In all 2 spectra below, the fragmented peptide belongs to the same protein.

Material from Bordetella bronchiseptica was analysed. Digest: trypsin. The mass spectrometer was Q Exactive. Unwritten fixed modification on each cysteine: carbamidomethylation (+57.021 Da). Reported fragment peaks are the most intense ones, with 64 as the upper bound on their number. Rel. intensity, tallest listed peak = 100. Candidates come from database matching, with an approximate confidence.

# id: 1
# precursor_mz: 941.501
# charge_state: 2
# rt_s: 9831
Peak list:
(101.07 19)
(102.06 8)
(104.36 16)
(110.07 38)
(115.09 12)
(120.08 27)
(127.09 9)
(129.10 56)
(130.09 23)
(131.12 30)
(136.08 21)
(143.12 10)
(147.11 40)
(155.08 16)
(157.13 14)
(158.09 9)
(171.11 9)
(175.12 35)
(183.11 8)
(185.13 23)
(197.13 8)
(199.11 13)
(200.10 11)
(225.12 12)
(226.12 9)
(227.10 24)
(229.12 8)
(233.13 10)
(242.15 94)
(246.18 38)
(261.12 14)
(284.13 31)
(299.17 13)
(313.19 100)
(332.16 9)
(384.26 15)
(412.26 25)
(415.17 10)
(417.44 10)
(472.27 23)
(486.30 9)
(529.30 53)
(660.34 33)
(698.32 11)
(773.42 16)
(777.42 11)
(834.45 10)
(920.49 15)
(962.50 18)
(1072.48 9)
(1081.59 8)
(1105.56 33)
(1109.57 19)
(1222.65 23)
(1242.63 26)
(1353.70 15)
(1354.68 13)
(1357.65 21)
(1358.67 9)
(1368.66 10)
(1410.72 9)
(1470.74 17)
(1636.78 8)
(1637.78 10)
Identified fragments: y1 +K 147.11, y2 +V 246.18, y4 +PE 472.27, y5 +G 529.30, y6 +M 660.34, y7 +I 773.42, y8 +F 920.49, y10 +GQ 1105.56, y11 +H 1242.63, y12 +D 1357.65, y13 +L 1470.74, b2 +IQ 242.15, b3 +A 313.19, b4 +V 412.26, b7 +LDH 777.42, b8 +G 834.45, b9 +Q 962.50, b10 +F 1109.57, b11 +I 1222.65, b12 +M 1353.70, b13 +G 1410.72, y1-H2O 129.10, y1-NH3 130.09, b2-NH3 225.12, a4 384.26, int GP-CO 127.09, int AV-CO 143.12, int GP 155.08, int AV 171.11, int PE-CO 199.11, int QA 200.10, int PE 227.10, int LD 229.12, int GPE 284.13, int QAV 299.17, int MGPE 415.17, imm Q 101.07, imm E 102.06, imm H 110.07, imm F 120.08
Top hit: IQAVLDHGQFIMGPEVK
Reliability: 99%

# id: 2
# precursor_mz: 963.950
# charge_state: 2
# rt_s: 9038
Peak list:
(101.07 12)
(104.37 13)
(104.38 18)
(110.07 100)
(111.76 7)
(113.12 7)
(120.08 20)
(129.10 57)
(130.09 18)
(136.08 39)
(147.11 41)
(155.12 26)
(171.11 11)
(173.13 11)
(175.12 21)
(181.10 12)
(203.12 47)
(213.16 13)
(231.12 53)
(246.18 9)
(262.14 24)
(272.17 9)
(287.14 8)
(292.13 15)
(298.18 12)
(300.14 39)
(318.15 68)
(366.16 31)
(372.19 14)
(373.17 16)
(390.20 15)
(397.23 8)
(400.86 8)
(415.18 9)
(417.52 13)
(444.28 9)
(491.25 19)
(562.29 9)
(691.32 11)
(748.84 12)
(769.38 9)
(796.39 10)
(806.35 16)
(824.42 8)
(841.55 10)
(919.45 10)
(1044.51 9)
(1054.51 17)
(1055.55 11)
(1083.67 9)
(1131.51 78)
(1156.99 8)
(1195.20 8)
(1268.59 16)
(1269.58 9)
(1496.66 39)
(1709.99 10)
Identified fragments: y1 +K 147.11, y2 +D 262.14, y3 +Q 390.20, y4 +T 491.25, y5 +A 562.29, y6 +E 691.32, y7 +D 806.35, y8 +L 919.45, y10 +PD 1131.51, y11 +H 1268.59, y13 +PM 1496.66, y13^2 748.84, b2 +VM 231.12, b3 +S 318.15, b7 796.39, y1-H2O 129.10, y1-NH3 130.09, y3-H2O 372.19, y3-NH3 373.17, b3-H2O 300.14, a2 203.12, int SLP 298.18, int PMH 366.16, imm Q 101.07, imm H 110.07
Top hit: VMSLPMHPDLDEATQDK
Reliability: 99%

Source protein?
DegT/DnrJ/EryC1/StrS aminotransferase family protein (L490_5011, A0ABR4RGA7).

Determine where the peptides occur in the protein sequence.
IQAVLDHGQFIMGPEVK (21-37), VMSLPMHPDLDEATQDK (340-356).

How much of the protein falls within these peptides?
34/366 residues (9%).